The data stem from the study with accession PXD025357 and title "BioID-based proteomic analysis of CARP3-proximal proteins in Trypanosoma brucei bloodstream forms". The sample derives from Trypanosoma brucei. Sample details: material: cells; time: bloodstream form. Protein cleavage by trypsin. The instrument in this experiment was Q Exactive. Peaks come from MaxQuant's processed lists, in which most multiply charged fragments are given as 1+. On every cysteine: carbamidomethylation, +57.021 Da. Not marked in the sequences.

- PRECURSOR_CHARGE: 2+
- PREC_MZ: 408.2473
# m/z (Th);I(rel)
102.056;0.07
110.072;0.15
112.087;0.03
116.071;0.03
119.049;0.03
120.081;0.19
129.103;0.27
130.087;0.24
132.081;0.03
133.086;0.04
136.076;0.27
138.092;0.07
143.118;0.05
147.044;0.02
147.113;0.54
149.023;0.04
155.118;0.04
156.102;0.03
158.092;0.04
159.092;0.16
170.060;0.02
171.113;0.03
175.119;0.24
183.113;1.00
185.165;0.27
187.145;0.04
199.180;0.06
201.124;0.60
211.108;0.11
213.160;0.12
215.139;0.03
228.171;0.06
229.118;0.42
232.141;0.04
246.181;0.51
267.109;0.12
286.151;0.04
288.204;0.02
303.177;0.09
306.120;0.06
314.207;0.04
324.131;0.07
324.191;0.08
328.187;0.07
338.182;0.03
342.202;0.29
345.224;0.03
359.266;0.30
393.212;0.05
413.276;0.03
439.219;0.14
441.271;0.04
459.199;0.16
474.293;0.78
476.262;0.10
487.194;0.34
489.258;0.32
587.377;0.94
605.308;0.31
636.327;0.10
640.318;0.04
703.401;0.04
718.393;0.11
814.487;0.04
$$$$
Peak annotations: 147.113 y1 +K, 246.181 y2 +V, 359.266 y3 +I, 474.293 y4 +D, 587.377 y5 +L, 229.118 b2 +EV, 342.202 b3 +L, 129.103 y1-18, 130.087 y1-17, 228.171 y2-18, 211.108 b2-18, 324.191 b3-18, 439.219 b4-18, 102.056 a1, 201.124 a2, 314.207 a3, 185.165 internal VL-28, 213.160 internal VL, 328.187 internal VLD, 441.271 internal VLDI
Candidate peptides:
1) EVLDIVK 99%
PTMs: none | Calculated monoisotopic mass: 814.4800 Da | Explained intensity: 55% | Bond coverage: 5 of 6 | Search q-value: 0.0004 | Residues whose order the peaks leave open: E1-V2